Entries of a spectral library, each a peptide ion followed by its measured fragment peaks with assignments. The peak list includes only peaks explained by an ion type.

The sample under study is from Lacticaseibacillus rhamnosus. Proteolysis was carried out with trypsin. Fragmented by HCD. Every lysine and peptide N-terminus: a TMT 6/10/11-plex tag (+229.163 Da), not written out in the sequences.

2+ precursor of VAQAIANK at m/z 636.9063
944.576(0.486) [y7] 897.538(0.094) [b7] 873.537(0.233) [y6] 783.492(0.164) [b6] 745.476(0.299) [y5]
712.456(0.272) [b5] 674.439(0.183) [y4] 628.394(0.321) [prec-NH3 2+] 599.371(0.255) [b4] 561.355(0.457) [y3]
528.331(0.292) [b3] 490.319(0.166) [y2] 400.276(0.265) [b2] 376.275(0.256) [y1] 329.238(0.625) [b1]
301.244(0.263) [a1] 230.170(1.000) [tag ion]
Est. probability: 99%